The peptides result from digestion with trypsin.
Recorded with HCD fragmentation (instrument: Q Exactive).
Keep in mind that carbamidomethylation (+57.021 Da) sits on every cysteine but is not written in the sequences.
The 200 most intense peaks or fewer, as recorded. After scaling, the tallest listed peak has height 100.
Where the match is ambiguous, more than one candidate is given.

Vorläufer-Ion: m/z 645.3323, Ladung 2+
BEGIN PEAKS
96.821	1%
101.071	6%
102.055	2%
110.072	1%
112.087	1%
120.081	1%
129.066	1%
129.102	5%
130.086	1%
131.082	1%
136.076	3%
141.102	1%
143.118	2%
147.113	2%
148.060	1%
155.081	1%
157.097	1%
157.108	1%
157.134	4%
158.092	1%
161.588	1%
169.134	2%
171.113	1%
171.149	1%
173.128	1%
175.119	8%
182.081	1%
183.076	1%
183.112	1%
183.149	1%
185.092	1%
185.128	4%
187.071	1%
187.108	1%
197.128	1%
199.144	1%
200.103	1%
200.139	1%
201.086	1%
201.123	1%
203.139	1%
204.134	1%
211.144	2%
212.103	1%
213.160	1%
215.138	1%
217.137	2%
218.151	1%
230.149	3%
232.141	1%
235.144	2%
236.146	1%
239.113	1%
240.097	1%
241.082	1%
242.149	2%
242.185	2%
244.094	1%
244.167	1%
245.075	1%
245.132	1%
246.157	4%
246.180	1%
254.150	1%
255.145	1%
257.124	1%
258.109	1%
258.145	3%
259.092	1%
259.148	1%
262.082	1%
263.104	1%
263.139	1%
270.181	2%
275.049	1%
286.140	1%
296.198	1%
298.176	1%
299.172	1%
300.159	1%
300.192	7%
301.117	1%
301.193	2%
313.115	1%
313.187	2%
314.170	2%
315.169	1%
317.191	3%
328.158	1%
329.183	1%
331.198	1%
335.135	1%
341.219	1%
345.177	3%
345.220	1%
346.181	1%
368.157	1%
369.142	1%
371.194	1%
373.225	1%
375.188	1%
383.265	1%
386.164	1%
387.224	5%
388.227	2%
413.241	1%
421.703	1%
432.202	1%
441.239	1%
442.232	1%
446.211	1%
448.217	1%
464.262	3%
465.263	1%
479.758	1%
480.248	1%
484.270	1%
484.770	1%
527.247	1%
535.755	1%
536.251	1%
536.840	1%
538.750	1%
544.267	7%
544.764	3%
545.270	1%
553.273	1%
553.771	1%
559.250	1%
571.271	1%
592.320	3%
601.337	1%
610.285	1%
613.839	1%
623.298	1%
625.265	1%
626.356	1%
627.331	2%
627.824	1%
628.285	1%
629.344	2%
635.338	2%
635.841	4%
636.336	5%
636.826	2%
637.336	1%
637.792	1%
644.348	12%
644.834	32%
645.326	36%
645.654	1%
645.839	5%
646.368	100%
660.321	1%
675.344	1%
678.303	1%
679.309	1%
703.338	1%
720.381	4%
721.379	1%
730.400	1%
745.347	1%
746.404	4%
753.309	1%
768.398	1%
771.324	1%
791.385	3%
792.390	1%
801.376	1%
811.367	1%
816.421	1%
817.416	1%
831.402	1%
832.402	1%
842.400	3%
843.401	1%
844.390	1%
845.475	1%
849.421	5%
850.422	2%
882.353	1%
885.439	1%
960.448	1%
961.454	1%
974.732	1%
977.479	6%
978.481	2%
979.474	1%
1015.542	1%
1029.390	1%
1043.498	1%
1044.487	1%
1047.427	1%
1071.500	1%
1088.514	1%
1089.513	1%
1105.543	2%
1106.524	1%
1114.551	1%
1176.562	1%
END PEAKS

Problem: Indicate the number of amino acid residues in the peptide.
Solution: 11 amino acid residues.

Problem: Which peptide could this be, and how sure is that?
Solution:
* LAQQEQQFAAR (very high, 99%)

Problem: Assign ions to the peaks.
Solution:
y1 175.119
y9-H2O 2+ 544.267
imm(Q) 101.071
y8 977.479
y7 849.421
b2 185.128
y2 246.157
a2 157.134
y6 720.381
y9-H2O 2+ isotope 544.764
y4 464.262
y3 317.191
y5 592.320
y8 isotope 978.481
b3 313.187
prec-NH3 2+ 636.826
y9 1105.543
y7 isotope 850.422
imm(E) 102.055
y9 2+ 553.273
y9-H2O 2+ 2nd isotope 545.270
y8-NH3 960.448
y1-NH3 158.092
y9-NH3 1088.514
imm(F) 120.081
y6 isotope 721.379
y9 2+ isotope 553.771
imm(R-NH3) 112.087
y4 isotope 465.263
int QQE 386.164
y1-H2O 157.108
y7-NH3 832.402
y9-NH3 isotope 1089.513
y8-NH3 isotope 961.454
int QQE-H2O 368.157

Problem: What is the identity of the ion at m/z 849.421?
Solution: That peak, m/z 849.421, is y7: the last 7 residues (EQQFAAR), charge 1+.

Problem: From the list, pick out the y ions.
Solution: y1, y2, y3, y4, y5, y6, y7, y8 and y9.

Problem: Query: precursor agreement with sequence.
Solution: Calc. m/z 645.3335, error -1.8 ppm.

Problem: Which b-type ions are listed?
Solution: b2 and b3.